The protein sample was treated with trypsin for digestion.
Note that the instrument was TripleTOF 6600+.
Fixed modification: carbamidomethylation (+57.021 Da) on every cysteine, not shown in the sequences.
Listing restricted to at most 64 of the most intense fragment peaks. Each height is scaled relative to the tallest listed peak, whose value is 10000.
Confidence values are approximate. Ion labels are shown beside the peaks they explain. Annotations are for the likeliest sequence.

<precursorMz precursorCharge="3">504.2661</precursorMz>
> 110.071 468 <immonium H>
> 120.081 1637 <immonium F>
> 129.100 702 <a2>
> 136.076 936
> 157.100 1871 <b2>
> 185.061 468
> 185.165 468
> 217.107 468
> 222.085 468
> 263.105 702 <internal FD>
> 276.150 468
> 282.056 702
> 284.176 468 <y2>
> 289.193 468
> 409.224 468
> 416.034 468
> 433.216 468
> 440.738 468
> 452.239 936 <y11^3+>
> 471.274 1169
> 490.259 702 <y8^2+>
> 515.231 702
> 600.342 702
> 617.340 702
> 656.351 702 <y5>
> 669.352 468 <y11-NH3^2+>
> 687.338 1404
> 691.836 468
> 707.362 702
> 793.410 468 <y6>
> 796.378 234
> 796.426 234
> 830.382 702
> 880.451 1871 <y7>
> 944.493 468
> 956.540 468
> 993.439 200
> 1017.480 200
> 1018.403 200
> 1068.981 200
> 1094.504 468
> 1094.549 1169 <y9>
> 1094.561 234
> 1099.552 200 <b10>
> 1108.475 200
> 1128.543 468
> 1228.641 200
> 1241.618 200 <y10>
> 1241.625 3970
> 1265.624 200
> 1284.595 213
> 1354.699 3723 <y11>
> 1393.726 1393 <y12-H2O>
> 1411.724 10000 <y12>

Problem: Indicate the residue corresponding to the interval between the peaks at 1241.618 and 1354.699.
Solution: Here the gap is 113.081, a match for leucine or isoleucine (L/I) with its residue mass of 113.084.

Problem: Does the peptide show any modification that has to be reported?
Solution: None.

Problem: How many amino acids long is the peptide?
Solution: 13 amino acid residues.

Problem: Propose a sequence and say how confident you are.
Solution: VGLFDVSHMLQHK
Confidence: high, 99%